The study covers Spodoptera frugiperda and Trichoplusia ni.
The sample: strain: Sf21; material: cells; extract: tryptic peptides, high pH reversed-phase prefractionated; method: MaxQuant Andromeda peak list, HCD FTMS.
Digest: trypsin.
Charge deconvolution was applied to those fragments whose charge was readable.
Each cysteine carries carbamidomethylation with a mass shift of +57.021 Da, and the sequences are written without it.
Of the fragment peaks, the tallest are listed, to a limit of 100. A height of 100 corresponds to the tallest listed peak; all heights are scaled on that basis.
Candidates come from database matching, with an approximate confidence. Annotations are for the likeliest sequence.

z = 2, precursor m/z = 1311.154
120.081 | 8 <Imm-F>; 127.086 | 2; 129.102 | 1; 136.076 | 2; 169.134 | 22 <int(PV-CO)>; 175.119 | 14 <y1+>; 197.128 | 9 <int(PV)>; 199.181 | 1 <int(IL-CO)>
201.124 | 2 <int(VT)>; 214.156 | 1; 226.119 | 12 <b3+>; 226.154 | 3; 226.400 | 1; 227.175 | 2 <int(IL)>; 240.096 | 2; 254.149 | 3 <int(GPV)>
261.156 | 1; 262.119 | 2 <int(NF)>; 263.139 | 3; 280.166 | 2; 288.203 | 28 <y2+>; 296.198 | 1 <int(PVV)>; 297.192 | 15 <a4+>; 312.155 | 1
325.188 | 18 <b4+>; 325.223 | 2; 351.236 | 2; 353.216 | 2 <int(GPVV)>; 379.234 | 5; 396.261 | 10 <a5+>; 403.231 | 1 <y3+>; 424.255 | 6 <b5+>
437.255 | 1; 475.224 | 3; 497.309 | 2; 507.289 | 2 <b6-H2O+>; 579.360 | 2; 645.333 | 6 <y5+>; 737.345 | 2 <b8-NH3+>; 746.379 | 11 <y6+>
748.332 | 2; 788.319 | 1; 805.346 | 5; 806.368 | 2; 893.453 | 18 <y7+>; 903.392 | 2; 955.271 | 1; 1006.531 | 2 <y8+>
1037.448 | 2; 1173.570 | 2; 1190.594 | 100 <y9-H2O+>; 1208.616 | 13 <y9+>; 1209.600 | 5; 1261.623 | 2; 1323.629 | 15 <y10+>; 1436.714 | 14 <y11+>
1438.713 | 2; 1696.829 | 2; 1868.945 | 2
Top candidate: AGPVVTDNGNFILDW[Oxidation]IFTNQDLR (90%)
PTMs: oxidation on W15; Molecular formula: C118H177N31O37; Monoisotopic mass: 2620.2922 Da; Intensity explained: 83%; Neutral mass: 2620.293 Da; Order not fixed by the main ion series: A1-P3, T6-I12, N19-Q20